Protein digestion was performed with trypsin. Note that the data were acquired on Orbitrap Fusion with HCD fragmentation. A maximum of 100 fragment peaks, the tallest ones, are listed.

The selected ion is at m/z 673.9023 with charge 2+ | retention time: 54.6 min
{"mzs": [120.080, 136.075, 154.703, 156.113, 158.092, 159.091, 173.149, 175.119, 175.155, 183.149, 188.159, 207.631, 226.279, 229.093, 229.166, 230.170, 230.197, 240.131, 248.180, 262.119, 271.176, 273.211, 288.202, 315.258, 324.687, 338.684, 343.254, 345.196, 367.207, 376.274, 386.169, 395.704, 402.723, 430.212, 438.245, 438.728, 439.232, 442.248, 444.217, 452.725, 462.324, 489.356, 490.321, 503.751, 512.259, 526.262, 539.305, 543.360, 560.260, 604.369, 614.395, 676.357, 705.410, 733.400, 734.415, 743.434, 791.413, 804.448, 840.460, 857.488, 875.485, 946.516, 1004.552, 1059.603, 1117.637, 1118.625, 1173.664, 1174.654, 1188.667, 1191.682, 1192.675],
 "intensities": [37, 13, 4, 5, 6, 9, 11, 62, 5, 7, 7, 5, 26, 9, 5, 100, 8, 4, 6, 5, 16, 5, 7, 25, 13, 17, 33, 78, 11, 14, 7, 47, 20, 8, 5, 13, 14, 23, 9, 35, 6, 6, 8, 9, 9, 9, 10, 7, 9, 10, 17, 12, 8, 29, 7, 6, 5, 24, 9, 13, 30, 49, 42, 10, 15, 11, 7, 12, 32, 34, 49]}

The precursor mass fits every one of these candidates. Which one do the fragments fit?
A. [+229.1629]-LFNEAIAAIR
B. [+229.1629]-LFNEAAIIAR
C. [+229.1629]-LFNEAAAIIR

Candidate C.

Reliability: 0.99
Ion assignments:
y1	175.119
y2	288.202
y5	543.360
y6	614.395
y7	743.434
y8	857.488
y9	1004.552
b1	343.254
b2	490.321
b3	604.369
b4	733.400
b5	804.448
b6	875.485
b7	946.516
b8	1059.603
y1-NH3	158.092
y2-NH3	271.176
y8-NH3	840.460
a1	315.258
a2	462.324
a4	705.410
NEAA internal	386.169
F immonium	120.080
intact tag	230.170